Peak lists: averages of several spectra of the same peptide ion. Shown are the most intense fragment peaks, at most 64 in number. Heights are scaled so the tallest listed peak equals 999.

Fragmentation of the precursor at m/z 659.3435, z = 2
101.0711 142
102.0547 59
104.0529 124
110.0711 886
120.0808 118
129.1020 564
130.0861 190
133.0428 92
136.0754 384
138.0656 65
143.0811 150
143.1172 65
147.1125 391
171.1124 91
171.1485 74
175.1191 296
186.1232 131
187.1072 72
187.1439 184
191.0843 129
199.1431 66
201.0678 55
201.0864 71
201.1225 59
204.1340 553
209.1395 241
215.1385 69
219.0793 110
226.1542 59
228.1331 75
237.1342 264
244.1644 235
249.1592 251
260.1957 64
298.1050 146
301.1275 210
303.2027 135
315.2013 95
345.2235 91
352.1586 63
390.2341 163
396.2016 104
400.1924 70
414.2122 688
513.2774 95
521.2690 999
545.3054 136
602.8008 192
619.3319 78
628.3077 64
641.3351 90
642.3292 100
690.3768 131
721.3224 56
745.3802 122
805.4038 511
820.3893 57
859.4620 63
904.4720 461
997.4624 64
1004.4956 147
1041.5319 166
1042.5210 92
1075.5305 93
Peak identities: 147.1125 = y1 | 204.1340 = y2 | 303.2027 = y3 | 390.2341 = y4 | 690.3768 = y7 | 805.4038 = y8 | 904.4720 = y9 | 1041.5319 = y10 | 521.2690 = y10²⁺ | 602.8008 = y11²⁺ | 414.2122 = b3 | 513.2774 = b4 | 628.3077 = b5 | 129.1020 = y1-H2O | 130.0861 = y1-NH3 | 186.1232 = y2-H2O | 187.1072 = y2-NH3 | 396.2016 = b3-H2O | 249.1592 = a2 | 209.1395 = int. HV-CO | 237.1342 = int. HV | 301.1275 = int. YH | 352.1586 = int. HVD | 400.1924 = int. YHV | 101.0711 = Q immonium | 110.0711 = H immonium | 136.0754 = Y immonium | 1042.5210 = y10 13C
First choice: IYHVDATQSVGK
ID confidence: secure
Mods: none
Calculated mass: 1316.6725 Da
Explained intensity: 69%
Bond coverage: 9 of 11

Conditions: The sample comes from Escherichia coli. Fragmentation | HCD.